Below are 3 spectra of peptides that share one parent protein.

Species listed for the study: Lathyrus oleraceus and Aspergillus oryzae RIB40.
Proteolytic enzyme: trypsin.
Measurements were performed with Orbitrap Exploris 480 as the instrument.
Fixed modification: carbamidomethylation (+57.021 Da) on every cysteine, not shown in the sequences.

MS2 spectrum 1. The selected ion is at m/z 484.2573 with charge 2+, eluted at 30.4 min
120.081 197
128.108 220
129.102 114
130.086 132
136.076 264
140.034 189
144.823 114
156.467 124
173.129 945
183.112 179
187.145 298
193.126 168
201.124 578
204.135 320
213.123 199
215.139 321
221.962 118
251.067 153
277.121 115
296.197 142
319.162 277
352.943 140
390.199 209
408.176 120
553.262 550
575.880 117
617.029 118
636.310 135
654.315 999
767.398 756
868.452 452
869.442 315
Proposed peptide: VTITYADGK (confidence 0.99)
Assignments: 654.315 (y6); 173.129 (a2); 767.398 (y7); 201.124 (b2); 553.262 (y5); 868.452 (y8); 215.139 (internal TI); 204.135 (y2); 187.145 (internal TI-28); 319.162 (y3); 136.076 (imm Y); 390.199 (y4); 183.112 (b2-18); 296.197 (b3-18); 636.310 (y6-18); 130.086 (y1-17); 129.102 (y1-18)

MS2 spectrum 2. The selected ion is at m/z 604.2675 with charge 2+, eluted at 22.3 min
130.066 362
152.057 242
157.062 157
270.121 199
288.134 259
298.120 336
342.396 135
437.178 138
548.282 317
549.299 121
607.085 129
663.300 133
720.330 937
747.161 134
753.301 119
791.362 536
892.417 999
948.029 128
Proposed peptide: EWTAGDSSQAR (confidence 0.99)
Assignments: 892.417 (y9); 720.330 (y7); 791.362 (y8); 298.120 (b2-18); 548.282 (y5); 288.134 (a2); 663.300 (y6)

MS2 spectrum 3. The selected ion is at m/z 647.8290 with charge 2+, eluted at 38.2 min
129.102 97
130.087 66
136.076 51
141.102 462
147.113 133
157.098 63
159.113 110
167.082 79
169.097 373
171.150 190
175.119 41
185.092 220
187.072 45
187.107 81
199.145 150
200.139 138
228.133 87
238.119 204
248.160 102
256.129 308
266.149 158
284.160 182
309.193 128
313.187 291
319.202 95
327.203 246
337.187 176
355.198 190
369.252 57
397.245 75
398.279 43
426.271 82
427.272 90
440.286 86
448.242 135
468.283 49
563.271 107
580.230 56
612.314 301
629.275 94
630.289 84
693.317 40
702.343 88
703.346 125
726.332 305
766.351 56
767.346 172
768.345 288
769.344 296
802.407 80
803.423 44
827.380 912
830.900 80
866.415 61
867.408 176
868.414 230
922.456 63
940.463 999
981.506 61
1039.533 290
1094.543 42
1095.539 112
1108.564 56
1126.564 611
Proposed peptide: APSVITYDEATK (confidence 0.99)
Assignments: 940.463 (y8); 827.380 (y7); 1126.564 (y10); 141.102 (a2); 169.097 (b2); 256.129 (b3); 726.332 (y6); 612.314 (y11^2); 1039.533 (y9); 327.203 (a4); 185.092 (internal PS); 238.119 (b3-18); 355.198 (b4); 284.160 (internal PSV); 337.187 (b4-18); 266.149 (internal PSV-18); 448.242 (y4); 147.113 (y1); 159.113 (internal SV-28); 563.271 (y5); 248.160 (y2); 129.102 (y1-18); 319.202 (y3); 228.133 (a3); 440.286 (a5); 187.107 (internal SV); 167.082 (internal PS-18); 397.245 (internal PSVI); 130.087 (y1-17); 157.098 (internal PS-28); 922.456 (y8-18); 1108.564 (y10-18); 136.076 (imm Y); 468.283 (b5)

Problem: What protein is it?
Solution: DNA, SC010 (AO090010000028, Q2TXS6, Aspergillus oryzae).

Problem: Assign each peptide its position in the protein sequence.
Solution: EWTAGDSSQAR (95-105), VTITYADGK (367-375), APSVITYDEATK (414-425).

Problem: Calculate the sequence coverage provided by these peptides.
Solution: Out of 897 residues, 32; that is 4%.